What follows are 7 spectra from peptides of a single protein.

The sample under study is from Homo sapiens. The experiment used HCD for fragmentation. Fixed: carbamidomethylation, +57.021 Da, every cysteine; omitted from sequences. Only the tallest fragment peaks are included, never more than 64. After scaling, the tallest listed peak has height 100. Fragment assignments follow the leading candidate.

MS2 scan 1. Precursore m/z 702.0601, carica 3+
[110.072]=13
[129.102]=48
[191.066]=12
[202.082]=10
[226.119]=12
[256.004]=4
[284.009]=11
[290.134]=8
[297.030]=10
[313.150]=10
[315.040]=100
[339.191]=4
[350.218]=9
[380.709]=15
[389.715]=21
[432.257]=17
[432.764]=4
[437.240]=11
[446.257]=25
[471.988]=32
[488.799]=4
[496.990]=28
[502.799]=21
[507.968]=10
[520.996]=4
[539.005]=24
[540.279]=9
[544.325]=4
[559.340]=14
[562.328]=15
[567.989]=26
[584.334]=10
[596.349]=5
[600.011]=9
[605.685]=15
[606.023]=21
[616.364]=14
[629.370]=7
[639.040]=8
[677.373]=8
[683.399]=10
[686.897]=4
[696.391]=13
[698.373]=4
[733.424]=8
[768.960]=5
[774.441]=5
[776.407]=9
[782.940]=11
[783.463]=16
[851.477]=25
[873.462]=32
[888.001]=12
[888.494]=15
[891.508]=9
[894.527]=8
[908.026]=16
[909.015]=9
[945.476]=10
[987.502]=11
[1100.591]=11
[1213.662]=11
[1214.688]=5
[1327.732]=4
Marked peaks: 191.066: y2; 290.134: y3; 540.279: y5; 776.407: y7; 873.462: y8; 437.240: y8^2; 987.502: y9; 1100.591: y10; 1213.662: y11; 888.001: y16^2; 202.082: b2; 677.373: b6; 339.191: b6^2; 389.715: b7^2; 891.508: b8; 446.257: b8^2; 502.799: b9^2; 559.340: b10^2; 616.364: b11^2; 733.424: b13^2; 782.940: b14^2; 851.477: b15^2; 908.026: b16^2; 313.150: b3-NH3; 380.709: b7-H2O^2; 1214.688: b11-NH3; 774.441: b14-NH3^2; 696.391: precursor-NH3^3; 350.218: int. VHL; 584.334: int. PHVHL; 683.399: int. PHVHLV; 110.072: immonium H
Putative peptide: SNKPIHTIILNPHVHLVGD - confident, 99%

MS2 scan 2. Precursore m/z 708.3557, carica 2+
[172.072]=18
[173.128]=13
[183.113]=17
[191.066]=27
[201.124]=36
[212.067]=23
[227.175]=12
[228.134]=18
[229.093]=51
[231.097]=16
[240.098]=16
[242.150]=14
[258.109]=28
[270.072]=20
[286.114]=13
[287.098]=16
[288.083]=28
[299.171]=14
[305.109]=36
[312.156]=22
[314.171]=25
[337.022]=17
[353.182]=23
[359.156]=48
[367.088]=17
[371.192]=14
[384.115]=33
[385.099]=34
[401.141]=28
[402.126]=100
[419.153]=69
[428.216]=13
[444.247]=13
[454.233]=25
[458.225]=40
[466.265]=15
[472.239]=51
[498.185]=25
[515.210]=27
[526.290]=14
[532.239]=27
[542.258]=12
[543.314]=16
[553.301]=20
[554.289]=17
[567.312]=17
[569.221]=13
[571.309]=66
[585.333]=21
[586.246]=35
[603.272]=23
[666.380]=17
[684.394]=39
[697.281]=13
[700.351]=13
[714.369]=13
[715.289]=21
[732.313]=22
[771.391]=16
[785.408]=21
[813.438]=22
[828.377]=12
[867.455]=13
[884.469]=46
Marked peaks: 191.066: y2; 305.109: y3; 419.153: y4; 532.239: y5; 603.272: y6; 732.313: y7; 201.124: b2; 458.225: b4; 571.309: b5; 684.394: b6; 813.438: b7; 884.469: b8; 287.098: y3-H2O; 288.083: y3-NH3; 401.141: y4-H2O; 402.126: y4-NH3; 515.210: y5-NH3; 586.246: y6-NH3; 715.289: y7-NH3; 828.377: y8-NH3; 183.113: b2-H2O; 312.156: b3-H2O; 553.301: b5-H2O; 554.289: b5-NH3; 666.380: b6-H2O; 867.455: b8-NH3; 173.128: a2; 543.314: a5; 172.072: int. NG; 227.175: int. LI; 228.134: int. IN; 229.093: int. NN; 231.097: int. TE; 240.098: int. EQ-H2O; 242.150: int. QL; 258.109: int. EQ; 286.114: int. NNG; 299.171: int. AIN; 314.171: int. IEA; 353.182: int. EQL-H2O; 359.156: int. TEQ; 371.192: int. EQL; 428.216: int. EAIN; 472.239: int. TEQL
Putative peptide: VTEQLIEAINNGD - confident, 99%

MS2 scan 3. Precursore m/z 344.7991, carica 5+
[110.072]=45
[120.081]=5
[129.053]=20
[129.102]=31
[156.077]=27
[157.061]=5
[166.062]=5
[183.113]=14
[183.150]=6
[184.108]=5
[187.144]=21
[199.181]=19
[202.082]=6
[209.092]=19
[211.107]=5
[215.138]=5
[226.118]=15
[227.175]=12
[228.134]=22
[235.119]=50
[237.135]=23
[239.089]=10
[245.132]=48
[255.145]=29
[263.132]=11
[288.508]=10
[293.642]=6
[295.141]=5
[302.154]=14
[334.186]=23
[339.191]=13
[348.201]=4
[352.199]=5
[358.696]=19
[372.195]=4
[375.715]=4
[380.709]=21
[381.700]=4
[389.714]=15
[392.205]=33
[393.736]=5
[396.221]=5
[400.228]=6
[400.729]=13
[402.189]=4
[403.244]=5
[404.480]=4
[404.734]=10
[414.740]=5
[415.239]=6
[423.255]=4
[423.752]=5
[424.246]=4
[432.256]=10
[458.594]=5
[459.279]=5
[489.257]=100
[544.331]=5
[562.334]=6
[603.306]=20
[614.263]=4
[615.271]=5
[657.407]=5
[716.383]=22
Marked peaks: 156.077: y1; 255.145: y2; 392.205: y3; 489.257: y4; 245.132: y4^2; 603.306: y5; 302.154: y5^2; 716.383: y6; 358.696: y6^2; 415.239: y7^2; 202.082: b2; 339.191: b6^2; 389.714: b7^2; 237.135: y2-H2O; 293.642: y5-NH3^2; 380.709: b7-H2O^2; 187.144: int. TI-CO; 199.181: int. II-CO; 215.138: int. TI; 227.175: int. II; 228.134: int. LN; 235.119: int. PH; 334.186: int. PHV; 348.201: int. PIH; 352.199: int. IHT; 562.334: int. PIHTI; 110.072: immonium H
Putative peptide: SNKPIHTIILNPHVH - confident, 99%

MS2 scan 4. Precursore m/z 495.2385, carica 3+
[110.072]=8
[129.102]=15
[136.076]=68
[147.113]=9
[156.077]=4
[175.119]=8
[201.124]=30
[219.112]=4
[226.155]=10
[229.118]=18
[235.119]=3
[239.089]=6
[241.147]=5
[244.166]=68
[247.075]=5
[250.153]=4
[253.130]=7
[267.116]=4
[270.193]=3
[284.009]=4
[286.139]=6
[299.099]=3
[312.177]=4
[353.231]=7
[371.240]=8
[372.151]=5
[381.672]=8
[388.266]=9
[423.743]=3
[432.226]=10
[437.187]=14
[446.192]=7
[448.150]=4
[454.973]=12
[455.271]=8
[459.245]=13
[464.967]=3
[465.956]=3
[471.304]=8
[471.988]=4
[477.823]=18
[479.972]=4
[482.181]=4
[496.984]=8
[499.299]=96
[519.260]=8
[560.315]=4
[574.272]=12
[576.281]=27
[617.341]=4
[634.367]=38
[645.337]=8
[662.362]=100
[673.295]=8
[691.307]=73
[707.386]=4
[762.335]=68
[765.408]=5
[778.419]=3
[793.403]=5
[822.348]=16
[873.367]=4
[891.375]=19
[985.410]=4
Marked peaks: 147.113: y1; 244.166: y2; 432.226: y4; 519.260: y5; 576.281: y6; 691.307: y7; 822.348: y8; 985.410: y9; 270.193: b2; 371.240: b3; 499.299: b4; 250.153: b4^2; 662.362: b5; 793.403: b6; 129.102: y1-H2O; 226.155: y2-H2O; 673.295: y7-H2O; 353.231: b3-H2O; 241.147: b4-H2O^2; 645.337: b5-NH3; 471.304: a4; 634.367: a5; 765.408: a6; 247.075: int. MD; 136.076: immonium Y
Putative peptide: RLTQYMDGSGMPK - confident, 99%

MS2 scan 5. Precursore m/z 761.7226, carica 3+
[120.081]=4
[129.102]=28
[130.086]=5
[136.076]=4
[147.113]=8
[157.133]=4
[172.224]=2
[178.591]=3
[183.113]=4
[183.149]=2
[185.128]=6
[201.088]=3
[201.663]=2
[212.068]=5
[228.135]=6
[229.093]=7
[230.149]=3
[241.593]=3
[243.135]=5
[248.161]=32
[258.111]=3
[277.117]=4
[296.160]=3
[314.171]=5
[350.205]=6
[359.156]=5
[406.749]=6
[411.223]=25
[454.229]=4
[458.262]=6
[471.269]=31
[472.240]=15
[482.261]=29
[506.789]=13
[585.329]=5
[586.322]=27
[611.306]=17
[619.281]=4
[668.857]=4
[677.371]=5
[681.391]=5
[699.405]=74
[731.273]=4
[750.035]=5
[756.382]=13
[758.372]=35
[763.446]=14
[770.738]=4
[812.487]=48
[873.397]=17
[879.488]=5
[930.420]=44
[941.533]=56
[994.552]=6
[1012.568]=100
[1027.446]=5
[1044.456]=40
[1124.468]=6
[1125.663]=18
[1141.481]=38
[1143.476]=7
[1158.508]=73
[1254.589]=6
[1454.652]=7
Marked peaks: 147.113: y1; 248.161: y2; 411.223: y3; 482.261: y4; 611.306: y5; 758.372: y6; 873.397: y7; 930.420: y8; 1044.456: y9; 1158.508: y10; 458.262: b4; 586.322: b5; 699.405: b6; 350.205: b6^2; 812.487: b7; 406.749: b7^2; 941.533: b8; 471.269: b8^2; 1012.568: b9; 506.789: b9^2; 1125.663: b10; 677.371: b12^2; 129.102: y1-H2O; 130.086: y1-NH3; 230.149: y2-H2O; 1027.446: y9-NH3; 1141.481: y10-NH3; 1454.652: y13-NH3; 681.391: b6-H2O; 994.552: b9-H2O; 668.857: b12-NH3^2; 157.133: int. AI-CO; 185.128: int. AI; 201.088: int. EA; 228.135: int. IN; 229.093: int. NN; 243.135: int. IE; 258.111: int. EQ; 277.117: int. FE; 296.160: int. IEA-H2O; 314.171: int. IEA; 359.156: int. TEQ; 472.240: int. TEQL; 120.081: immonium F; 136.076: immonium Y
Putative peptide: KVTEQLIEAINNGDFEAYTK - confident, 99%

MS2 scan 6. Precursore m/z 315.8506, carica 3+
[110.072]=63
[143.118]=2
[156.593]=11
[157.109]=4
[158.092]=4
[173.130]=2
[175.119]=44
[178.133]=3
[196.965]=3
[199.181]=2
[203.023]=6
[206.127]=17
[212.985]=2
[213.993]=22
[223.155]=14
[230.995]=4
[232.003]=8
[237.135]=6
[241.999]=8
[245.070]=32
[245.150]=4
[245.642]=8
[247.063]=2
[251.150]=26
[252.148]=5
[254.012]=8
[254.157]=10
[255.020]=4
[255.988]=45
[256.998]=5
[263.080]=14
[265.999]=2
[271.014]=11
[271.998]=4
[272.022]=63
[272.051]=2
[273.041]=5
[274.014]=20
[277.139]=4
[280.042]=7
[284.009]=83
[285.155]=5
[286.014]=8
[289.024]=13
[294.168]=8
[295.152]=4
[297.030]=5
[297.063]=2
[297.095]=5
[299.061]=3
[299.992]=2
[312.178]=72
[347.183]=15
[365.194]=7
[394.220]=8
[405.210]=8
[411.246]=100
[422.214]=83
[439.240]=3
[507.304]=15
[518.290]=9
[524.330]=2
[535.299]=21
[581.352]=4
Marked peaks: 175.119: y1; 312.178: y2; 156.593: y2^2; 411.246: y3; 206.127: y3^2; 524.330: y4; 581.352: y5; 251.150: b2; 365.194: b3; 422.214: b4; 535.299: b5; 157.109: y1-H2O; 158.092: y1-NH3; 294.168: y2-H2O; 295.152: y2-NH3; 394.220: y3-NH3; 507.304: y4-NH3; 254.157: y4-NH3^2; 347.183: b3-H2O; 223.155: a2; 237.135: int. VH; 285.155: int. LNG; 110.072: immonium H
Putative peptide: HLNGIVHR - confident, 99%

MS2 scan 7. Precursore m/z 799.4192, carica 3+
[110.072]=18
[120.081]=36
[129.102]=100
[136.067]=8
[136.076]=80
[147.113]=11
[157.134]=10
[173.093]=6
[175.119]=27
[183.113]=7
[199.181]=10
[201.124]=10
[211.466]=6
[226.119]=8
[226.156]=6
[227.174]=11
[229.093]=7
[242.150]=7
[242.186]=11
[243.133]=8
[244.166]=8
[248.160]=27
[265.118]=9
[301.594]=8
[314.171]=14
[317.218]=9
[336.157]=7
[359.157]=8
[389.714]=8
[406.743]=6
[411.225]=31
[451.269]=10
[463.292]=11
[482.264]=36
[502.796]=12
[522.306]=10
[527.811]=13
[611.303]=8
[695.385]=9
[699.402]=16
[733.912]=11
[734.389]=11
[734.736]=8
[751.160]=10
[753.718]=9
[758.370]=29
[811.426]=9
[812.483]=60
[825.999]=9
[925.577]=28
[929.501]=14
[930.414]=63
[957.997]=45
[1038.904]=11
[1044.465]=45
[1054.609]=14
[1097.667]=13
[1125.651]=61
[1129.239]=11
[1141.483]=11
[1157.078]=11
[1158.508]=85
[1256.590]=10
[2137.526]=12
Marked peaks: 147.113: y1; 248.160: y2; 411.225: y3; 482.264: y4; 611.303: y5; 758.370: y6; 930.414: y8; 1044.465: y9; 1158.508: y10; 242.186: b2; 699.402: b6; 812.483: b7; 406.743: b7^2; 925.577: b8; 463.292: b8^2; 1054.609: b9; 527.811: b9^2; 1125.651: b10; 733.912: b13^2; 957.997: b17^2; 129.102: y1-H2O; 1141.483: y10-NH3; 811.426: b15-NH3^2; 183.113: int. VT-H2O; 199.181: int. LI-CO; 201.124: int. VT; 227.174: int. LI; 229.093: int. NN; 242.150: int. QL; 243.133: int. IE; 265.118: int. YT; 314.171: int. IEA; 336.157: int. AYT; 359.157: int. TEQ; 120.081: immonium F; 136.076: immonium Y
Putative peptide: IKVTEQLIEAINNGDFEAYTK - confident, 99%

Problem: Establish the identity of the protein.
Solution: Calcium/calmodulin-dependent protein kinase type II subunit delta (CAMK2D, Q13557).

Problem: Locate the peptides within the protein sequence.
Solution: HLNGIVHR (128-135), IKVTEQLIEAINNGDFEAYTK (351-371), KVTEQLIEAINNGDFEAYTK (352-371), VTEQLIEAINNGD (353-365), SNKPIHTIILNPHVH (406-420), SNKPIHTIILNPHVHLVGD (406-424), RLTQYMDGSGMPK (433-445).

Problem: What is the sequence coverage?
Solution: In residues: 61 of 499, or 12%.